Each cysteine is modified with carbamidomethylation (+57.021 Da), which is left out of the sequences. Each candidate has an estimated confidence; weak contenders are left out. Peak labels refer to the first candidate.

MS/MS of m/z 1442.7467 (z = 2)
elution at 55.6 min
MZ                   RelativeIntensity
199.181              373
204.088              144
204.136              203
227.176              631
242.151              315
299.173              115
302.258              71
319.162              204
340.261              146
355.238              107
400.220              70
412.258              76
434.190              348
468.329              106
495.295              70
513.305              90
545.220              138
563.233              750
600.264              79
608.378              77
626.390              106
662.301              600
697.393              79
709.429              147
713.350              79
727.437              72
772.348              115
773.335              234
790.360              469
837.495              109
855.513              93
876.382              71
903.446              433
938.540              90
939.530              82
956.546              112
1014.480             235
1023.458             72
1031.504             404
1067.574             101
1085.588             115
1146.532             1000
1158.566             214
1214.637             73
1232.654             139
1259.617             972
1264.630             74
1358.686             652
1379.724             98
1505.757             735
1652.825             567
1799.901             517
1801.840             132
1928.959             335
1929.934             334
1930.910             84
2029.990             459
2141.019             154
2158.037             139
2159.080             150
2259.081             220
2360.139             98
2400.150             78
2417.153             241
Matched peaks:
m/z 204.136: y2+ +GK
m/z 319.162: y3+ +D
m/z 434.190: y4+ +D
m/z 563.233: y5+ +E
m/z 662.301: y6+ +V
m/z 790.360: y7+ +Q
m/z 903.446: y8+ +L
m/z 1031.504: y9+ +Q
m/z 1146.532: y10+ +D
m/z 1259.617: y11+ +I
m/z 1358.686: y12+ +V
m/z 1505.757: y13+ +F
m/z 1652.825: y14+ +F
m/z 1799.901: y15+ +F
m/z 2029.990: y17+ +TE
m/z 2158.037: y18+ +Q
m/z 2259.081: y19+ +T
m/z 2360.139: y20+ +T
m/z 2417.153: y21+ +G
m/z 227.176: b2+ +LI
m/z 340.261: b3+ +I
m/z 626.390: b6+ +QGT
m/z 727.437: b7+ +T
m/z 956.546: b9+ +QT
m/z 1085.588: b10+ +E
m/z 1232.654: b11+ +F
m/z 1379.724: b12+ +F
m/z 545.220: y5-H2O+
m/z 772.348: y7-H2O+
m/z 773.335: y7-NH3+
m/z 1014.480: y9-NH3+
m/z 2141.019: y18-NH3+
m/z 2400.150: y21-NH3+
m/z 608.378: b6-H2O+
m/z 709.429: b7-H2O+
m/z 938.540: b9-H2O+
m/z 1067.574: b10-H2O+
m/z 1214.637: b11-H2O+
m/z 199.181: a2+
m/z 242.151: int. IQ
m/z 299.173: int. IQG
m/z 355.238: int. IIQ
m/z 400.220: int. IQGT
m/z 412.258: int. IIQG
Top hit: LIIQGTTQTEFFFVIDQLQVEDDGK
Certainty: confident
Elemental formula: C131H202N30O43
Calculated monoisotopic mass: 2883.4542 Da
Bond coverage: 22 of 24
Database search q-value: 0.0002

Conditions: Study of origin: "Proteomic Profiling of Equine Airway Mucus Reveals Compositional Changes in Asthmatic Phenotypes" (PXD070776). This one is from Equus caballus. The digestion used trypsin. The instrument was Q Exactive HF, and the fragmentation method was HCD.